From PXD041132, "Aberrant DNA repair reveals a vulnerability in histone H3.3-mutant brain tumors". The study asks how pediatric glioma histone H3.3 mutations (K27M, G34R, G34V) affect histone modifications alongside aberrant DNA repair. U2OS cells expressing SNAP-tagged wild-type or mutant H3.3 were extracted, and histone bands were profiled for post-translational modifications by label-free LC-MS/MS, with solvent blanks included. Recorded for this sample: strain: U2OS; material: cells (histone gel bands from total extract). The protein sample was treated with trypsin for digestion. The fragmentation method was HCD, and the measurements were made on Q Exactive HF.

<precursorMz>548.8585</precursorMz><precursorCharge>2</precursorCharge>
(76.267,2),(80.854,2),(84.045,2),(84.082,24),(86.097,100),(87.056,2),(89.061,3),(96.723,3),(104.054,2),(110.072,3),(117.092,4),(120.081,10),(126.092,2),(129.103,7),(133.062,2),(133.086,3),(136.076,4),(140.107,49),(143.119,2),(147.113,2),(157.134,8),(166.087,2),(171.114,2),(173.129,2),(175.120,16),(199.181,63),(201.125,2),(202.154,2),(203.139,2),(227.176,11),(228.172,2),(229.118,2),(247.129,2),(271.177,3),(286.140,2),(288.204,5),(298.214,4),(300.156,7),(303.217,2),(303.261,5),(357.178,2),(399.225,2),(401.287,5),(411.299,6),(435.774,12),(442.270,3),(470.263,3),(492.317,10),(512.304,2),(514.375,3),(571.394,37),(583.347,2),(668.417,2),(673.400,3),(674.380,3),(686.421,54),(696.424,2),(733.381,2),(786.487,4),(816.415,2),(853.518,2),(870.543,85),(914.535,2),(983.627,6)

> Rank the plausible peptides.
LIK[Propionyl]DGLIIR
Confidence in the match: 90%

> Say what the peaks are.
175.120 -> y1, 288.204 -> y2, 401.287 -> y3, 514.375 -> y4, 571.394 -> y5, 686.421 -> y6, 870.543 -> y7, 435.774 -> y7 2+, 983.627 -> y8, 492.317 -> y8 2+, 227.176 -> b2, 411.299 -> b3, 583.347 -> b5, 271.177 -> y2-NH3, 853.518 -> y7-NH3, 199.181 -> a2, 143.119 -> internal GL-CO, 171.114 -> internal GL, 286.140 -> internal DGL, 298.214 -> internal IK[Propionyl], 300.156 -> internal K[Propionyl]D, 357.178 -> internal K[Propionyl]DG, 399.225 -> internal DGLI, 470.263 -> internal IK[Propionyl]DG, 86.097 -> Imm-L/I

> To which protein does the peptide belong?
Large ribosomal subunit protein eL19 (RPL19, P84098), residues 44 to 52.